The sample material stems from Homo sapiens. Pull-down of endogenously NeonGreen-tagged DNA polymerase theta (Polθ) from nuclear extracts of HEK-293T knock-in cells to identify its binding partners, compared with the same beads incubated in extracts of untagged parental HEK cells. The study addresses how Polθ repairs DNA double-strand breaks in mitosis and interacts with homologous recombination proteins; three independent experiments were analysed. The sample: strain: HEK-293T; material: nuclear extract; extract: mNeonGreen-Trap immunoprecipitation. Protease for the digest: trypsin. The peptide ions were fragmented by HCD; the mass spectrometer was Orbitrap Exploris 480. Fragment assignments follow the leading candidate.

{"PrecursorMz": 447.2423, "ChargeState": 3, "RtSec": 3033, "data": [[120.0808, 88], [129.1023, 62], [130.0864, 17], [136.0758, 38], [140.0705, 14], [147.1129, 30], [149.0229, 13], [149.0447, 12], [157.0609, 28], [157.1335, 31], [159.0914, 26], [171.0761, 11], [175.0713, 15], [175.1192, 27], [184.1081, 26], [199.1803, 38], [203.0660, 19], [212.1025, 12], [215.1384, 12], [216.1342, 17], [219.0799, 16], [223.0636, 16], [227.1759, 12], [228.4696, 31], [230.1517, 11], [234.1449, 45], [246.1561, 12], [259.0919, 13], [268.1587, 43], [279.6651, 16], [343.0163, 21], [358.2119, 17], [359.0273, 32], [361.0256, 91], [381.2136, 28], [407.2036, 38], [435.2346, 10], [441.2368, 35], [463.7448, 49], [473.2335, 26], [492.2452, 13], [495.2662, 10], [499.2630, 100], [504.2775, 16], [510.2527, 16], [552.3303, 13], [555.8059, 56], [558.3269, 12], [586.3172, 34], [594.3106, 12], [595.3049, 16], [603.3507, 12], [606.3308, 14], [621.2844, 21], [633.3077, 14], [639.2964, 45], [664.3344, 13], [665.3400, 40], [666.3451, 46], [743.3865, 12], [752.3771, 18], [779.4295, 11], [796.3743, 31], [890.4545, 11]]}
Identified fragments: 175.1192: y1; 268.1587: y4^2; 407.2036: y6^2; 463.7448: y7^2; 499.2630: y8^2; 555.8059: y9^2; 606.3308: y10^2; 633.3077: y5-NH3; 796.3743: y6-NH3; 212.1025: b2-H2O; 441.2368: parent-H2O^3; 120.0808: F immonium; 136.0758: Y immonium
Sequences that fit:
* QTLAIYDRFGR | confident, 99%
Modifications: none
Calculated monoisotopic mass: 1338.7044 Da
Protein: Large ribosomal subunit protein mL45 (MRPL45, Q9BRJ2)
Residues: 220-230
Organism: Homo sapiens